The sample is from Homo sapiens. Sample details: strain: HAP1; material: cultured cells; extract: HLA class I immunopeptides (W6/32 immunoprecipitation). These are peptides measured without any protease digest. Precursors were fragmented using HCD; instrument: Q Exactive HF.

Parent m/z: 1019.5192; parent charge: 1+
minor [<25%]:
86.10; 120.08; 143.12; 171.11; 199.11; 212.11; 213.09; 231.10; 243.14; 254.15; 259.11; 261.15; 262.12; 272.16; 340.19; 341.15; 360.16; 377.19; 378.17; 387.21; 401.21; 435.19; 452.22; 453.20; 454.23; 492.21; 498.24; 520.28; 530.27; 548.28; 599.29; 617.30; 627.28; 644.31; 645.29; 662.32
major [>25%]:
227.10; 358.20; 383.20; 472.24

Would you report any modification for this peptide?
Modifications to report: none.

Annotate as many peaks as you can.
  86.10 immonium L/I
  120.08 immonium F
  143.12 a2
  171.11 b2
  199.11 int PE-CO
  212.11 int NP
  213.09 int TE-H2O
  227.10 int PE
  231.10 int TE
  243.14 y2-H2O
  261.15 y2
  262.12 int FN
  272.16 b3
  340.19 y3-H2O
  341.15 int NPE
  358.20 y3
  360.16 int TEF-H2O
  378.17 int TEF
  383.20 b4-H2O
  401.21 b4
  454.23 y4-H2O
  472.24 y4
  492.21 int TEFN
  520.28 a5
  530.27 b5-H2O
  548.28 b5
  644.31 b6-H2O
  645.29 b6-NH3
  662.32 b6

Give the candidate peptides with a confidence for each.
GLTEFNPEI - 99%

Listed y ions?
y2, y3 and y4.

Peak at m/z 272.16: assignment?
m/z 272.16, ion b3, the first 3 residues (GLT), charge 1+.

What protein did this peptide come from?
RCC1-like G exchanging factor-like protein (RCC1L, Q96I51), residues 386 to 394.